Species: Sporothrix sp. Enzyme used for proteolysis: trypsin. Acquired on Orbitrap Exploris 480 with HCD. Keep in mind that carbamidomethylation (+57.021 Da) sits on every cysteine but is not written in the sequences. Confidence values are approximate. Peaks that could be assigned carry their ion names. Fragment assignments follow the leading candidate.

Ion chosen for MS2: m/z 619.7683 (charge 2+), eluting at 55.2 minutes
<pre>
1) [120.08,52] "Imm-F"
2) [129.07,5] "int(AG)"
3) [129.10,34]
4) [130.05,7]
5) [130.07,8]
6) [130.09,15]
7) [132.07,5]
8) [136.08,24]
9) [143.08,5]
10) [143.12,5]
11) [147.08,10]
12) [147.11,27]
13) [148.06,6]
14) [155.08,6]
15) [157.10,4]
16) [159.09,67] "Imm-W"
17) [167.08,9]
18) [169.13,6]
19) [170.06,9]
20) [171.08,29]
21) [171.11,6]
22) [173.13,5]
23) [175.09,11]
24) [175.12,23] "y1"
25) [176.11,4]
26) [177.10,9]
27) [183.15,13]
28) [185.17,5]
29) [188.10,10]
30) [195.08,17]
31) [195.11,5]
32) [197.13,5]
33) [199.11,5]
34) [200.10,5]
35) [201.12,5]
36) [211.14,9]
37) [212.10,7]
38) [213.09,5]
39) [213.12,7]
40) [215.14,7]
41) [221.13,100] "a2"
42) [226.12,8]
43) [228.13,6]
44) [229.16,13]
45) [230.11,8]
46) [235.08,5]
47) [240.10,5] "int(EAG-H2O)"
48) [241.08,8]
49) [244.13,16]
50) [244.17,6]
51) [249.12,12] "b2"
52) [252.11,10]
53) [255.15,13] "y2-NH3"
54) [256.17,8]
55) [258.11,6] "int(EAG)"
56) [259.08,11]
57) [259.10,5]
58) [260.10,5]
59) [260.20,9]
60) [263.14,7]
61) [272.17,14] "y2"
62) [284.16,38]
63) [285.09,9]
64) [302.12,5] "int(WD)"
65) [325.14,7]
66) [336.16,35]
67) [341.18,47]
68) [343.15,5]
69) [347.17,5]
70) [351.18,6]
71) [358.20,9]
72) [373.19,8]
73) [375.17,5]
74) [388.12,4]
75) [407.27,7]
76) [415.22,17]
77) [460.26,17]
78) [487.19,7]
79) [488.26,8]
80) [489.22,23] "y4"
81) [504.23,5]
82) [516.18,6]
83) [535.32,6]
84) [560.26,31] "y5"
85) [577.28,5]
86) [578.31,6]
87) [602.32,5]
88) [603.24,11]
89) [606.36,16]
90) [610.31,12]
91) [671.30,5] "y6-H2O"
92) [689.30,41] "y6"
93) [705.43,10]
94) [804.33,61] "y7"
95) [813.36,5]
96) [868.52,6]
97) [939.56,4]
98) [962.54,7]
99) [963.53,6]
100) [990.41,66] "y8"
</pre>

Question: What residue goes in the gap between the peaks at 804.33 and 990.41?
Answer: It works out to 186.08, which fits tryptophan (W) (residue mass 186.08).

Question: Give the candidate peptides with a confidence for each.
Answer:
1. TFWDEAGCPR | 0.99